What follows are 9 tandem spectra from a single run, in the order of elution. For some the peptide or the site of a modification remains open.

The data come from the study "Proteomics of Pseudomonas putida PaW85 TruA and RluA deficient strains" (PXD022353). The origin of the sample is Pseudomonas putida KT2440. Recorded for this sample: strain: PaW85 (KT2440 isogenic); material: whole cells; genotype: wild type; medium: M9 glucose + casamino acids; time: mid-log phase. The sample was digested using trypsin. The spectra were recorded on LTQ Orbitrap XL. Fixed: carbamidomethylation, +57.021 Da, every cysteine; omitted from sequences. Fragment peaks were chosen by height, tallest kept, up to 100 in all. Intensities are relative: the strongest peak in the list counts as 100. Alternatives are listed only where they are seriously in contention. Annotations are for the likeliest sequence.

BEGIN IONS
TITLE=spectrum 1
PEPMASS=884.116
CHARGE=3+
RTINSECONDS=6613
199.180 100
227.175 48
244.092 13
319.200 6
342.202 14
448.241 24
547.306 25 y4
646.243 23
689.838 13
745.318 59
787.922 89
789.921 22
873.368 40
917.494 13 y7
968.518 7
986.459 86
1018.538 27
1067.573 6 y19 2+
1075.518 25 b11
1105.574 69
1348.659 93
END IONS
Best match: EGSPSGRYLAGIGAESAQDVRCIVR at M+2
Conf.: possible
Measured neutral mass: 2649.326 Da (M+2 peak)

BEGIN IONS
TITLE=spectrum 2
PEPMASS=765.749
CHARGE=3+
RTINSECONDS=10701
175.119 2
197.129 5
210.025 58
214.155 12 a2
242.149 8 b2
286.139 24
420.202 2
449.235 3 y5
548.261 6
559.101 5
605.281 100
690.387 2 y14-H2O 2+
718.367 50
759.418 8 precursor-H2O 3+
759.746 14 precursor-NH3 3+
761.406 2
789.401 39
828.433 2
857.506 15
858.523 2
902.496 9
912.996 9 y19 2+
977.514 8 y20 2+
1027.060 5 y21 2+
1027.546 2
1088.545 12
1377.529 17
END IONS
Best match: QLVEGIEAGLSHQTLLGVTGSGK at M+1
Conf.: possible
Measured neutral mass: 2294.225 Da (M+1 peak)

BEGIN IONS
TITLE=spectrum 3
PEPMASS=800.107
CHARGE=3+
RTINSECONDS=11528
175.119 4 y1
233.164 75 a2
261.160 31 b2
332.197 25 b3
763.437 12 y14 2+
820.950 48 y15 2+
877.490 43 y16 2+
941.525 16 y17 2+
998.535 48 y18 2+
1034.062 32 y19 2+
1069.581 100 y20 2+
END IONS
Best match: FIAANQIDVLATLPTRDEAIAR
Conf.: probable
Elemental formula: C106H176N30O33
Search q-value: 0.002
Measured neutral mass: 2397.299 Da

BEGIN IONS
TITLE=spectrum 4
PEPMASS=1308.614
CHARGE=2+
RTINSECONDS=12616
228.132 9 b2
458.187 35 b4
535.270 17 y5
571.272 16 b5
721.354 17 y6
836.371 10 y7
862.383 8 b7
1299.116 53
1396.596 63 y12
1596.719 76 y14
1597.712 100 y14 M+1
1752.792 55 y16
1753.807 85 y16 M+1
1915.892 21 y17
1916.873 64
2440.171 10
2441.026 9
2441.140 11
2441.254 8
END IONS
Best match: NLDDLQYGVSITDACIDWSATEK at M+2
Conf.: probable
Elemental formula: C112H172N28O42S
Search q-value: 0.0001
Measured neutral mass: 2615.213 Da (M+2 peak)

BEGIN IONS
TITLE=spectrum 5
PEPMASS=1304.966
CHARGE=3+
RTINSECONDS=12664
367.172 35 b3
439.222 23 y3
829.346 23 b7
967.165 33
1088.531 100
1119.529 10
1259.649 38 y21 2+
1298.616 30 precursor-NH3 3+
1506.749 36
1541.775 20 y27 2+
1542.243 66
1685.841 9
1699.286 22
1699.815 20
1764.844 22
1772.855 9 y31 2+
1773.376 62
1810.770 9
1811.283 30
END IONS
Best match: THQFAEDAGPMAHPVRPDSFIEISNFYTLTVYEK at M+2
Conf.: possible
Measured neutral mass: 3911.876 Da (M+2 peak)

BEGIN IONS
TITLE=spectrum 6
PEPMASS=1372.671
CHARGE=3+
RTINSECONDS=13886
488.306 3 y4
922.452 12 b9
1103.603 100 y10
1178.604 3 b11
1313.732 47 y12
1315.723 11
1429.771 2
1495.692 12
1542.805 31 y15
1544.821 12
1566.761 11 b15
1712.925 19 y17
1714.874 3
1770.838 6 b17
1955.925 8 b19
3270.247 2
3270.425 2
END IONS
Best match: SGTLTYEAVKQTTDAGFGQSTCVGIGGDPIPGSNFIDILK at M+1
Conf.: possible
Alternatives: SGTLTYEAVKQTTDAGFGQ[Deamidated]STCVGIGGDPIPGSNFIDILK (unlikely)
Measured neutral mass: 4114.991 Da (M+1 peak)

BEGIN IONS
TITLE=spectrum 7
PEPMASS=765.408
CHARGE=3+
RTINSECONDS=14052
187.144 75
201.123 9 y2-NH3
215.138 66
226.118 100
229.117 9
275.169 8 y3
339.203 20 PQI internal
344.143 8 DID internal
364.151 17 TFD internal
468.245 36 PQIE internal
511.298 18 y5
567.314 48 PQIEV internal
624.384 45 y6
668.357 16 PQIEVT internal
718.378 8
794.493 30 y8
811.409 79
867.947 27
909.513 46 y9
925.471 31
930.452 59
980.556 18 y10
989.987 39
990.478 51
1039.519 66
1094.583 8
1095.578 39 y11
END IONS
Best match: GVPQIEVTFDIDAN[Deamidated]GILHVGAK
Conf.: probable
Elemental formula: C103H164N26O33
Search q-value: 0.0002
Measured neutral mass: 2293.202 Da

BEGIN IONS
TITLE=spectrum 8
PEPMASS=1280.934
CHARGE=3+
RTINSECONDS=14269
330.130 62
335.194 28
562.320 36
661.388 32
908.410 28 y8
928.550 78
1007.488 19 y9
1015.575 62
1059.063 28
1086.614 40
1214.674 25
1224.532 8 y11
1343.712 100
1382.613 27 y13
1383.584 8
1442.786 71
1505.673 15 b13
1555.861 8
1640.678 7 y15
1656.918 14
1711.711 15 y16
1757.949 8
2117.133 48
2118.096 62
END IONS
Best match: AQNAVLVAHYYCDPVIQALAEETGGCVSDSLEMAR at M+3
Conf.: possible
Measured neutral mass: 3839.780 Da (M+3 peak)

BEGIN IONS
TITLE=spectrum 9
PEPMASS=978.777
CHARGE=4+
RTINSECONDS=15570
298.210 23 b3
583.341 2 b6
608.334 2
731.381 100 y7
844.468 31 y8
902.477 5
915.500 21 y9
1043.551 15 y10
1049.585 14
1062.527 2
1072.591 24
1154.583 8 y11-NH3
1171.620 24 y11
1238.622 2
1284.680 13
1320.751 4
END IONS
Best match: ALLVDAPILLLDEATSALDAQSEYLIQQALPSLMAGR at M+2
Conf.: possible
Measured neutral mass: 3911.079 Da (M+2 peak)